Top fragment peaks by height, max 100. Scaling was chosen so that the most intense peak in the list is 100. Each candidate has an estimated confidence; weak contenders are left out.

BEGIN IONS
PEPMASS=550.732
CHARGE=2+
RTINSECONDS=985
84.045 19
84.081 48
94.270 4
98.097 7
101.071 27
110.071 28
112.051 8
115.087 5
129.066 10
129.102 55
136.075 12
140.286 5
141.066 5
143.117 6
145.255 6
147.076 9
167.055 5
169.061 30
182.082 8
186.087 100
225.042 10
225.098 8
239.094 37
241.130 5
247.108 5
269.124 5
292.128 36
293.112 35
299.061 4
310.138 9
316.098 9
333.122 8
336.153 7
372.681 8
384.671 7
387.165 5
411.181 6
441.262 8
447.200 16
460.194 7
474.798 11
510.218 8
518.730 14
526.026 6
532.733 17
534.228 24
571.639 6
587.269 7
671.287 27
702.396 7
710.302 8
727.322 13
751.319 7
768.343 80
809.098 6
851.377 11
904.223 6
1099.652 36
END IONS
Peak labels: b(2) (186.087), y(6) (768.343), y(2)-18 (292.128), y(2)-17 (293.112), b(2)-17 (169.061), immonium H (110.071), immonium Q (101.071), y(5) (671.287), y(4) (534.228), immonium Q-17 (84.045), y(3) (447.200), parent-64^2 (518.730), b(7)-64 (727.322), immonium Y (136.075), y(7)-64 (851.377), b(3)-17 (316.098), y(2) (310.138), internal-HS (225.098), b(3) (333.122), y(1) (182.082), b(8)^2 (460.194), y(6)^2 (384.671), y(6)-17 (751.319), internal-PHSHQ (587.269), y(5)^2 (336.153), b(7)-18^2 (387.165), b(3)-64 (269.124)
Sequences that fit:
#1 GQM(+15.99)PHSHQY, 0.99
Bond coverage: 7 of 8
From protein: Dual specificity tyrosine-phosphorylation-regulated kinase 1A (DYRK1A, Q13627)
Protein's organism: Homo sapiens
Neutral mass: 1099.449 Da
Stretches of unproven order: G1-Q2

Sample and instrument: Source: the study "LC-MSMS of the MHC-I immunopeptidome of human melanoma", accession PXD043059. The sample material stems from Homo sapiens. Sample details: extract: MHC class I immunoprecipitated peptides. The analysis was done without digesting the sample with a protease. Source instrument: orbitrap.